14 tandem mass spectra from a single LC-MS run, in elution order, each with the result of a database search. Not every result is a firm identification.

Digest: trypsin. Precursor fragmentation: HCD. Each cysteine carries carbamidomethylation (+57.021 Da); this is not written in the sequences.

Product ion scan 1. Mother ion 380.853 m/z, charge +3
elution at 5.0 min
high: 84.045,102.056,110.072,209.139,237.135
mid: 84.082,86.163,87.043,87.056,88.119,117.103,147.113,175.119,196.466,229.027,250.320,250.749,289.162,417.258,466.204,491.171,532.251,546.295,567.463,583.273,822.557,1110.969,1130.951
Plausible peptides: {"HVDNEENRK": "85%"}
Assignments:
84.045: immonium E-H2O
84.082: immonium K-NH3
87.056: immonium N
102.056: immonium E
110.072: immonium H
147.113: y1
209.139: a2
237.135: b2
417.258: y3
466.204: b4
546.295: y4

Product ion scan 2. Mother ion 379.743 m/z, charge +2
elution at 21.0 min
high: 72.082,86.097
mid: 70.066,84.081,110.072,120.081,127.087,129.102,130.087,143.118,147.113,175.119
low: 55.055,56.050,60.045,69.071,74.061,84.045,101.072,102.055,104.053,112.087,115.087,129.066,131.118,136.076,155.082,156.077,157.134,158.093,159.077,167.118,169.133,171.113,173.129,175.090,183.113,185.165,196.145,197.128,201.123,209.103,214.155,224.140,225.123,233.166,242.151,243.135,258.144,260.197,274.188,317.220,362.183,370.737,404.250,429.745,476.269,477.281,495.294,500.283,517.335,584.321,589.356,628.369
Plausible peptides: no confident match

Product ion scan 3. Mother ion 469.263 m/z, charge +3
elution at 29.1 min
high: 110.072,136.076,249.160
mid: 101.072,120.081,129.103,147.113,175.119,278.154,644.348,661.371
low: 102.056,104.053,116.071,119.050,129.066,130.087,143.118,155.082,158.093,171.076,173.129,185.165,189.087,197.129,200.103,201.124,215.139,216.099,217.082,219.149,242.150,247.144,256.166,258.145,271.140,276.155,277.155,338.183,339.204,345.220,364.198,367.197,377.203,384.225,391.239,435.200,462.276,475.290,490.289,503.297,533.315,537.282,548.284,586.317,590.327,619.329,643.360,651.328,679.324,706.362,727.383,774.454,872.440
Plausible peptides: unassigned

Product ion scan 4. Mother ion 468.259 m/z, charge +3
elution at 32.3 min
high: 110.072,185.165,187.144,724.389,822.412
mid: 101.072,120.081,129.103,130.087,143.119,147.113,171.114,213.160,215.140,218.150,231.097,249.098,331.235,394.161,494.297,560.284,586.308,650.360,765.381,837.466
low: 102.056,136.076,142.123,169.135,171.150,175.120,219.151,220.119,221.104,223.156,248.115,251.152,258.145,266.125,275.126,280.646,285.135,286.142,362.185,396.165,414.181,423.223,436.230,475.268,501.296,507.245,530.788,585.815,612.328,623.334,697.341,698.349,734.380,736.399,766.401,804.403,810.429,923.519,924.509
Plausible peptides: none found

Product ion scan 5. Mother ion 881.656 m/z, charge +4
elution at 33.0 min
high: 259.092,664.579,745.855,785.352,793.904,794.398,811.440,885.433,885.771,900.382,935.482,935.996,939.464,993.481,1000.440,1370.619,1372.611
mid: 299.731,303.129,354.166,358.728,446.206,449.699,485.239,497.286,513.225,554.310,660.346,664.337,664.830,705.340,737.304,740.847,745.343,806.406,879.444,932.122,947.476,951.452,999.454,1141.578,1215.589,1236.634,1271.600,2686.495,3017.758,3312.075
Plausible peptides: no reliable match

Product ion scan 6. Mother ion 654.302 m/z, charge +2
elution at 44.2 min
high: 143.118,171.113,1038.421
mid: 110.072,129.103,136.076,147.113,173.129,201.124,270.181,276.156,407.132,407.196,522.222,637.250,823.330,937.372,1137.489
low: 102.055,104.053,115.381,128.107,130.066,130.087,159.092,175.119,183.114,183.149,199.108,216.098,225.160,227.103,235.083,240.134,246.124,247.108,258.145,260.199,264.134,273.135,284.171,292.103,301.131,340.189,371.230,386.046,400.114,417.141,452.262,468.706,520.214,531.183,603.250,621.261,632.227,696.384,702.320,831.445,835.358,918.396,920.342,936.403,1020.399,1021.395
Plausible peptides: none found

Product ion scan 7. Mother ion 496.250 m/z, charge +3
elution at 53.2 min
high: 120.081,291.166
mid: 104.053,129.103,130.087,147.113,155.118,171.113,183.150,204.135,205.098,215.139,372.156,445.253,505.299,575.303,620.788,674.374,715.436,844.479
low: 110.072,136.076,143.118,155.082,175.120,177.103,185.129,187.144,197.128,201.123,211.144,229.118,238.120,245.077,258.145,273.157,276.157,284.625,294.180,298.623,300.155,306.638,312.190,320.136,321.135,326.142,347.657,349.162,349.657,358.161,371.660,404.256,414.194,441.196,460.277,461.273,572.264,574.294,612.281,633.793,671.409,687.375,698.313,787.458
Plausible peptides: unassigned
Some peaks fit a peptide that may have been co-isolated: FGLVDALEK, 2+, precursor 496.28. Ions: y1 147.113, b2 205.098, y2 276.157, y4 460.277, y5 575.303, y6 674.374, y7 787.458, y8 844.479

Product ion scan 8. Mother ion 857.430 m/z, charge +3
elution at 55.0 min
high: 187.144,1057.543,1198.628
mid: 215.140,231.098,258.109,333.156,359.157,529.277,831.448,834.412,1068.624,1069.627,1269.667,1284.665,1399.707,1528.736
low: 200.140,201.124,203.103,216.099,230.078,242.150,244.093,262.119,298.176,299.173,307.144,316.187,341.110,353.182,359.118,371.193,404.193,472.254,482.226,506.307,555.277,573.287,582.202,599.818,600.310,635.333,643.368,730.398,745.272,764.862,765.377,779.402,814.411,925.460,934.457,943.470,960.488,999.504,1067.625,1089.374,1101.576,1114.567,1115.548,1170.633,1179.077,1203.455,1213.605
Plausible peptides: unknown

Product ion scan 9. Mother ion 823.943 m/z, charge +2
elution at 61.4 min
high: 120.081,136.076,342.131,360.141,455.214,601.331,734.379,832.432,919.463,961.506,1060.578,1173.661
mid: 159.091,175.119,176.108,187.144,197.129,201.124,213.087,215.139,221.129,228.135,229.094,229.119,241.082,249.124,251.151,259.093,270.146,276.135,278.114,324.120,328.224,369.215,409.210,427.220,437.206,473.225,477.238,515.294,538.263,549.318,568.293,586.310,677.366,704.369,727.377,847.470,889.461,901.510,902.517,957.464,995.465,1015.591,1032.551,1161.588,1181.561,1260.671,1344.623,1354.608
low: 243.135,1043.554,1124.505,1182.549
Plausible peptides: {"ISSVVELSPADIGGFR": "99%"}
Assignments:
120.081: immonium F
175.119: y1
201.124: b2
228.135: IGG internal
270.146: b3-H2O
369.215: b4-H2O
427.220: ELSP internal
549.318: y5
832.432: y8
919.463: y9
1032.551: y10
1161.588: y11
1260.671: y12
Apparently also in the isolation window: EETLLVNIGSLSTGGR, 2+, precursor 823.44. Ions: b2 259.093, b3 360.141, b4 473.225, b5 586.310, y8 734.379, y9 847.470, y10 961.506, y11 1060.578, y12 1173.661

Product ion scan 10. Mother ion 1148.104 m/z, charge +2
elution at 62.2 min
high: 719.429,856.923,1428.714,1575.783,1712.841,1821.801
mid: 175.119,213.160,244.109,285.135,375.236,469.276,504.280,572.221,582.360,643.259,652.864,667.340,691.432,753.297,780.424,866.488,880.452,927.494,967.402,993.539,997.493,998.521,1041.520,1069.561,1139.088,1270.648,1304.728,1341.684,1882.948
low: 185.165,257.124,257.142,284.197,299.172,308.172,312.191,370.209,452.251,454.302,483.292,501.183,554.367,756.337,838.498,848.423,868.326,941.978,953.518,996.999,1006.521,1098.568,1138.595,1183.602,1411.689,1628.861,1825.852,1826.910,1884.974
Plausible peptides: none found
Some peaks fit a peptide that may have been co-isolated: VLAQGIHFSASNAAFLYETVR, 2+, precursor 1147.60. Ions: y1 175.119, b2 213.160, b3 284.197, y3 375.236, b5 469.276, y4 504.280, b6 582.360, y5 667.340, y6 780.424, b8 866.488, y7 927.494, b9 953.518, y9 1069.561, y11 1270.648, y12 1341.684, y13 1428.714, y14 1575.783, y15 1712.841, y17 1882.948

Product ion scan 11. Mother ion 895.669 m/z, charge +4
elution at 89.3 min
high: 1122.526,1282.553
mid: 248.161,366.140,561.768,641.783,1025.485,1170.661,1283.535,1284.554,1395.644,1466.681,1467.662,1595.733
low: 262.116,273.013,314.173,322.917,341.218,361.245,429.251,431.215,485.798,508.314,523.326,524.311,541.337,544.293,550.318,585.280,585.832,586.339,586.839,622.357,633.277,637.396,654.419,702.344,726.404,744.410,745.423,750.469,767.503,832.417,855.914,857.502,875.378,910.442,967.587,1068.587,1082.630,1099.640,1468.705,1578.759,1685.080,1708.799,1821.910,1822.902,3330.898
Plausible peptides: {"FILRGYCPDCNQVFVDETSTQNHKQNSGHK": "60%"}
Assignments:
561.768: b9++
641.783: b10++
910.442: b7
1122.526: b9
1282.553: b10
1466.681: y13
1595.733: y14

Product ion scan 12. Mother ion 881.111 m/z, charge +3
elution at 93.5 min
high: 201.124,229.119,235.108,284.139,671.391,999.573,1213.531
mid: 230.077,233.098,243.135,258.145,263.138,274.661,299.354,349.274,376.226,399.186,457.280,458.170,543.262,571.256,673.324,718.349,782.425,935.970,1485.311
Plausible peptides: no confident match

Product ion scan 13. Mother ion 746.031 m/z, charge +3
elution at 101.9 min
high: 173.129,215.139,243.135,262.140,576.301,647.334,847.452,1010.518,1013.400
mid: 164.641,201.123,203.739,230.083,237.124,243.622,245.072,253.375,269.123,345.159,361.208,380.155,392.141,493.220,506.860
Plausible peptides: no reliable match
Some peaks fit a peptide that may have been co-isolated: LEFDEFCALVYTVANTVDK, 3+, precursor 745.36. Ions: b2 243.135, y2 262.140, y3 361.208, y5 576.301, y6 647.334, y8 847.452, y9 1010.518

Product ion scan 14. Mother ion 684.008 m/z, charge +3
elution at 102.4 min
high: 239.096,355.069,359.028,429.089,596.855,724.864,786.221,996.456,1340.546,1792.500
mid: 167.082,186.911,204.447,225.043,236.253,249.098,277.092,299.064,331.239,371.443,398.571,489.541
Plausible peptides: no peptide assigned